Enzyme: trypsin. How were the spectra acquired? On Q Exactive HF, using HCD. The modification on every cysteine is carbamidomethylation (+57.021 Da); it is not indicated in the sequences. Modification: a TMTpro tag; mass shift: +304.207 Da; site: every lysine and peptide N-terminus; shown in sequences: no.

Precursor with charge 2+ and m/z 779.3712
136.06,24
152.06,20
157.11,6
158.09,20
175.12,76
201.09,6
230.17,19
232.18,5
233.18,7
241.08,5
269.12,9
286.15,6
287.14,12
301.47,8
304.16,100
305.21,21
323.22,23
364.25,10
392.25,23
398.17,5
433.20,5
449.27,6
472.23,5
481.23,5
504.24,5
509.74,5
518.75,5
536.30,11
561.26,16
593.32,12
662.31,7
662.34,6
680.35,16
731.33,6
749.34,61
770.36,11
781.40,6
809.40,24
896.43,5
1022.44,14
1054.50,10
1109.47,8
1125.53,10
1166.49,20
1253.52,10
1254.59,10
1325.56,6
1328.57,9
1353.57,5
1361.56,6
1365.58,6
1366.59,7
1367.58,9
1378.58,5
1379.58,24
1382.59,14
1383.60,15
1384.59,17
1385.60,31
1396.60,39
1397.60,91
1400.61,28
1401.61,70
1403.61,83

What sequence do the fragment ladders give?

The neutral mass is 1556.728 Da for the 2+ precursor at m/z 779.3712.

y-ion ladder, read starting at the C-terminus, from H2O plus a proton (19.018):
y1 175.12: +156.10 = R
y2 304.16: +129.04 = E
y3 433.20: +129.04 = E
y4 504.24: +71.04 = A
y5 561.26: +57.02 = G
y6 662.31: +101.05 = T
y7 749.34: +87.03 = S
y? 1022.44: +273.10 = a mass that would fit C(+57.02) + L/I, or S + W
y? 1109.47: +87.03 = S
y? 1166.49: +57.02 = G
Going from the last y ion to the whole peptide (MH+): 391.25 = S with the terminal +304.21

b series, N-terminal end first, starting from the mass of a proton (1.007):
b1 392.25: +391.24 = S with the terminal +304.21
b2 449.27: +57.02 = G
b3 536.30: +87.03 = S
b4 593.32: +57.02 = G
b5 680.35: +87.03 = S
b6 809.40: +129.05 = E
b7 896.43: +87.03 = S
b9 1054.50: +158.07 = a mass that would fit A + S, or G + T
b10 1125.53: +71.03 = A
b11 1254.59: +129.06 = E
The last b ion falls 285.13 short of MH+ minus water, which corresponds to a mass that would fit E + R, or V + W

The matched peptide reads SGSGSESTGAEER and has a calculated mass of 1556.724 Da.

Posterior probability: 99%
Ion assignments: 304.16 -> y2; 175.12 -> y1; 749.34 -> y7; 809.40 -> b6; 392.25 -> b1; 305.21 -> intact tag; 1166.49 -> y12; 158.09 -> y1-NH3; 561.26 -> y5; 680.35 -> b5; 1022.44 -> y10; 287.14 -> y2-NH3; 593.32 -> b4; 536.30 -> b3; 770.36 -> prec-H2O^2+; 1254.59 -> b11; 1125.53 -> b10; 1054.50 -> b9; 364.25 -> a1; 1109.47 -> y11; 662.31 -> y6; 731.33 -> y7-H2O; 157.11 -> y1-H2O; 286.15 -> y2-H2O; 449.27 -> b2; 662.34 -> b5-H2O; 781.40 -> a6; 201.09 -> internal AE; 896.43 -> b7; 433.20 -> y3; 504.24 -> y4